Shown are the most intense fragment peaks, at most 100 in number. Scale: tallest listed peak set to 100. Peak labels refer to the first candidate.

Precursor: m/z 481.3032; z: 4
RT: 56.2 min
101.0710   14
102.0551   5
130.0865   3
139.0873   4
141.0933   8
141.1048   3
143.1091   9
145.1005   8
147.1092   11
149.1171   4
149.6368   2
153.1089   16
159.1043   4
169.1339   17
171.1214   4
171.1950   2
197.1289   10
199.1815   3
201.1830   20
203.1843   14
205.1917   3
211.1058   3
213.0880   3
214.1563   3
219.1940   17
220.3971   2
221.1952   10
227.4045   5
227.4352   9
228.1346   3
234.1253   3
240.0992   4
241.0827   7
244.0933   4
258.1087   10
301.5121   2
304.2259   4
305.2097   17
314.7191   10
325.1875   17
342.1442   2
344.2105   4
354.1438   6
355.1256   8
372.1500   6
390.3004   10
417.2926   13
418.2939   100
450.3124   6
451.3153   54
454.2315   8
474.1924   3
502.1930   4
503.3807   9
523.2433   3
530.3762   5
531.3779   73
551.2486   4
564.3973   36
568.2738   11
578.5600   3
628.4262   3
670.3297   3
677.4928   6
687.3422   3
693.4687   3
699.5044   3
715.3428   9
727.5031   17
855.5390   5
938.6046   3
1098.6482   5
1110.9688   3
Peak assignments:
m/z 451.3153: y1
m/z 564.3973: y2
m/z 677.4928: y3
m/z 938.6046: y5
m/z 418.2939: b1
m/z 531.3779: b2
m/z 628.4262: b3
m/z 727.5031: b4
m/z 855.5390: b5
m/z 1098.6482: b7
m/z 390.3004: a1
m/z 503.3807: a2
m/z 699.5044: a4
m/z 169.1339: int(PV-CO)
m/z 197.1289: int(PV)
m/z 228.1346: int(VQ)
m/z 244.0933: int(EN)
m/z 258.1087: int(QE)
m/z 325.1875: int(PVQ)
m/z 372.1500: int(QEN)
m/z 568.2738: int(PVQEN)
m/z 101.0710: imm(Q)
m/z 102.0551: imm(E)
m/z 305.2097: tag ion
Match: (+304.21)-LLPVQENFLLK(+304.21)
Match confidence: secure
PTMs: an iTRAQ 8-plex tag on the N-terminus and an iTRAQ 8-plex tag on K11
Formula: C77[13C]14H152N20[15N]2O22
Monoisotopic mass: 1921.1862 Da
Share of listed intensity explained: 60%
Backbone bonds with an ion: 10 of 10
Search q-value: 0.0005
Measured neutral mass: 1921.184 Da
Order not shown by the fragments: none

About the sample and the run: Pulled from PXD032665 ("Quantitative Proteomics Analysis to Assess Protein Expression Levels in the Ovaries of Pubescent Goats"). Derived from Capra hircus. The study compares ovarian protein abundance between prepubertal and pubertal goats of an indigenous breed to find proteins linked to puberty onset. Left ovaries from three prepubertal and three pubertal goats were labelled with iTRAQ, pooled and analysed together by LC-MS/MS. The sample: strain: Anhui white goat; material: ovary; itraq mix: prepubertal and pubertal ovaries. Protein digestion was performed with trypsin. The experiment used Q Exactive HF as its mass spectrometer.